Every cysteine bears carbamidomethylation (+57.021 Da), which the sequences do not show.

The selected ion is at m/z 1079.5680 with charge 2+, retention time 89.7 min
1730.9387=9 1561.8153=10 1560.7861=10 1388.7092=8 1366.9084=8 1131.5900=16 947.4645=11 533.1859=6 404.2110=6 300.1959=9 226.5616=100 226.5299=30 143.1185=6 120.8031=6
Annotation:
mz,ion
404.2110,y4
947.4645,y9
1131.5900,y11 +AL
1388.7092,y14 +GSI
1560.7861,y16 +GD
300.1959,b3 +SVI
Proposed sequence: SVIQGLGDGSIALEETALDAAK
P(correct): 0.90
Modified residues: none
Elemental formula: C92H156N24O35
Theoretical neutral mass: 2157.1165 Da
Error: +2.3 ppm
Protein: Mitochondrial presequence protease (FOMPIDRAFT_1028257, S8EFR6)
Neutral mass: 2157.121 Da
Order not shown by the fragments: S1-I3, Q4-L6, G7-D8, G9-I11, A12-L13, E14-L18, D19-K22

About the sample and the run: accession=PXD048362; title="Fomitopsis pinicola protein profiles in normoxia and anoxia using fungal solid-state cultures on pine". Organism: Fomitopsis pinicola. Protein digestion was performed with trypsin. Mass spectrometer: Orbitrap Exploris 480.